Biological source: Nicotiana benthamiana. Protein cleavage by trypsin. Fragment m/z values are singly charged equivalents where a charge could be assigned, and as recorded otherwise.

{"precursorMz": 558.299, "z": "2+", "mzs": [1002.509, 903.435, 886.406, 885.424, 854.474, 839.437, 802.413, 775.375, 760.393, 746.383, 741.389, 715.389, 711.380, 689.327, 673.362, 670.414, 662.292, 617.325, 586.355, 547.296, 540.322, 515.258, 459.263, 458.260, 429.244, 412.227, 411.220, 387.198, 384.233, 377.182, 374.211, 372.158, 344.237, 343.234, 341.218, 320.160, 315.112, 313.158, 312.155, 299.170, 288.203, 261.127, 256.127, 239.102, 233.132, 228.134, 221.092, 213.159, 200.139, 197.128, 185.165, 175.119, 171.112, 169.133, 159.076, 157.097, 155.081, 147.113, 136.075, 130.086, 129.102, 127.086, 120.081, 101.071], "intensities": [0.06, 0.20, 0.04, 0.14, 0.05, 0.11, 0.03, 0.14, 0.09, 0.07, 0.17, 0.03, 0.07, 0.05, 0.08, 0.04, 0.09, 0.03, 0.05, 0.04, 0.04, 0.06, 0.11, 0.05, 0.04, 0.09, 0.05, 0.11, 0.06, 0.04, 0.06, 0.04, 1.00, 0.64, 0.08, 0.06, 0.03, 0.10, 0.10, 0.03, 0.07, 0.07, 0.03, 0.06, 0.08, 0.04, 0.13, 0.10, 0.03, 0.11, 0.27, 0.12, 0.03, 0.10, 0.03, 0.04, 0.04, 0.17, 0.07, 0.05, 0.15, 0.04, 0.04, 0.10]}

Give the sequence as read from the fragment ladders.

The precursor is at m/z 558.299, its charge is 2+, and its neutral mass is 1114.583 Da.

y ions, from the C-terminus, starting at water plus a proton (19.018):
y1 175.119: +156.101 = R
y3 387.198: +212.079 = a gap that could be D + P
y4 515.258: +128.060 = Q
y5 662.292: +147.034 = M(+15.99)
y6 775.375: +113.083 = L/I
y7 903.435: +128.060 = Q
y8 1002.509: +99.074 = V
MH+ exceeds the last y ion by 113.08, corresponding to L/I

From a start of one proton (1.007), the b ions read from the N-terminal end:
b2 213.159: +212.152 = a gap that could be L/I + V
b3 341.218: +128.059 = Q

Combined: LVQLM[+15.9949]Q(212.079 Da)R. These steps give only the mass of each gap. Mass does not tell L from I, so L stands for either.

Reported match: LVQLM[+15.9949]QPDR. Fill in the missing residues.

212.079 Da is PD, whose residues add up to 212.080.
The whole peptide comes to 1114.580 Da, against 1114.583 measured.

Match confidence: confident, 99%
Interpreted peaks:
  185.17 a2
  903.44 y7
  885.42 y7-H2O
  775.38 y6
  175.12 y1
  839.44 y7-CH4SO
  387.20 y3
  213.16 b2
  101.07 immonium Q
  662.29 y5
  341.22 b3
  711.38 b6-H2O
  1002.51 y8
  515.26 y4
  886.41 y7-NH3